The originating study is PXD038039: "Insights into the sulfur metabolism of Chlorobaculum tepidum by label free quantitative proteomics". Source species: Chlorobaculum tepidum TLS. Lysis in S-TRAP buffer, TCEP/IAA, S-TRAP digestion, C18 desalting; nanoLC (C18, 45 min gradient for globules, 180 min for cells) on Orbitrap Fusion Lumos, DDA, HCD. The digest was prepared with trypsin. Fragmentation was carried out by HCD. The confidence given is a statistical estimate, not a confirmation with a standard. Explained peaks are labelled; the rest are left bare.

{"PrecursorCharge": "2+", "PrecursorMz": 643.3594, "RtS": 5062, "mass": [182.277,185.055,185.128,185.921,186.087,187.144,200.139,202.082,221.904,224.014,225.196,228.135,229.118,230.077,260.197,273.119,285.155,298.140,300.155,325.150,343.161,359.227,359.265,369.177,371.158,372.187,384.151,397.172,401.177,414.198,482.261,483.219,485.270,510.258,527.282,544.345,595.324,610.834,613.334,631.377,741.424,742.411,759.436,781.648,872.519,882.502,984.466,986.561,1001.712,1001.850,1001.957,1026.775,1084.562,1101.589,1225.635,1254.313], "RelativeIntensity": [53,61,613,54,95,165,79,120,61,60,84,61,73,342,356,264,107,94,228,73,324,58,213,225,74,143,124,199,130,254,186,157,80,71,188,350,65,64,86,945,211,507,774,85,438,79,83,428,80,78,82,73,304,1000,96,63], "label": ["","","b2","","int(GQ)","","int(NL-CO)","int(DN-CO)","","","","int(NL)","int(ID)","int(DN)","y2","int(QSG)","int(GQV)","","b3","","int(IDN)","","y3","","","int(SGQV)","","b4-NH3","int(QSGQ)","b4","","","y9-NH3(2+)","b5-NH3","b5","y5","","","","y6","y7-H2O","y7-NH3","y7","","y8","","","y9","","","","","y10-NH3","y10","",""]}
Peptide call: AIDNLQSGQVLK
Certainty: secure, 99%
PTMs: none
Formula: C55H96N16O19
Calculated monoisotopic mass: 1284.7038 Da
Precursor mass error: +0.4 ppm
Explained intensity: 78%
Cleavages seen: 8 of 11
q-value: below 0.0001
Protein match: UPF0033 domain-containing protein (CT0847, Q8KE43)
Precursor neutral mass: 1284.704 Da
Order not shown by the fragments: A1-I2, G8-Q9, L11-K12